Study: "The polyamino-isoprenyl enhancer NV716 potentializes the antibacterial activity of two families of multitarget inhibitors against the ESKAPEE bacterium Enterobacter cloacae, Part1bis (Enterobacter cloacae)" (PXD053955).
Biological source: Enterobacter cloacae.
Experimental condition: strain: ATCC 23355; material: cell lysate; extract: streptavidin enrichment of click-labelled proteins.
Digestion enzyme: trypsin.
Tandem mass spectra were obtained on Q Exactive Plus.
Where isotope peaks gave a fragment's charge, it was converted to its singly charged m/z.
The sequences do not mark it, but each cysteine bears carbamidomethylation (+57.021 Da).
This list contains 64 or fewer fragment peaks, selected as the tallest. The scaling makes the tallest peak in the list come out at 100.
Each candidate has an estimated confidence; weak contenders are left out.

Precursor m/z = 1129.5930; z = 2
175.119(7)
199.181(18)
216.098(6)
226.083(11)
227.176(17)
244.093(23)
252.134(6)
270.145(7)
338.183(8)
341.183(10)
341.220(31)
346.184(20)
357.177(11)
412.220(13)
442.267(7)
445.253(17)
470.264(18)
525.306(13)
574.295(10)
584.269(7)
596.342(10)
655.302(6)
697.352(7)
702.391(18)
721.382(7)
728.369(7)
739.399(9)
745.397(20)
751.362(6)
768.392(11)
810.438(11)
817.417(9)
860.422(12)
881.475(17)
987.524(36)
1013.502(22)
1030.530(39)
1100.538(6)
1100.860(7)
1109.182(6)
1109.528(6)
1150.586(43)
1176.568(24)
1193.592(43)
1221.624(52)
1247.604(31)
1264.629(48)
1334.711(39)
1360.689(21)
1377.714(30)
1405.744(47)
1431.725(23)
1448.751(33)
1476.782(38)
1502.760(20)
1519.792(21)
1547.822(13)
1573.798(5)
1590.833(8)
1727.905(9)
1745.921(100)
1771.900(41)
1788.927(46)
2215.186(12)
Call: IINEPTAAALAYGLDK[Carbamyl]EVGNR
Estimated probability: 90%
Alternatives: n/a
Error: +0.5 ppm | Share of listed intensity explained: 61% | Bond coverage: 16 of 20 | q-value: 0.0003 | Precursor neutral mass: 2257.171 Da | Order not shown by the fragments: P5-T6, G13-L14, G19-N20
Annotation: 175.12 [y1], 199.18 [a2], 216.10 [internal NE-CO], 226.08 [internal NE-H2O], 227.18 [b2], 244.09 [internal NE], 252.13 [internal PTA-H2O], 270.15 [internal PTA], 341.18 [internal PTAA], 341.22 [b3], 346.18 [y3], 357.18 [internal INE], 412.22 [internal PTAAA], 442.27 [a4], 445.25 [y4], 470.26 [b4], 525.31 [internal PTAAAL], 574.30 [y5], 721.38 [b7-H2O], 728.37 [y6-NH3], 739.40 [b7], 745.40 [y6], 810.44 [b8], 860.42 [y7], 881.48 [b9], 1013.50 [y9-NH3], 1030.53 [y9], 1176.57 [y10-NH3], 1193.59 [y10], 1247.60 [y11-NH3], 1264.63 [y11], 1360.69 [y12-NH3], 1377.71 [y12], 1431.73 [y13-NH3], 1448.75 [y13], 1502.76 [y14-NH3], 1519.79 [y14], 1573.80 [y15-NH3], 1590.83 [y15], 1771.90 [y17-NH3], 1788.93 [y17]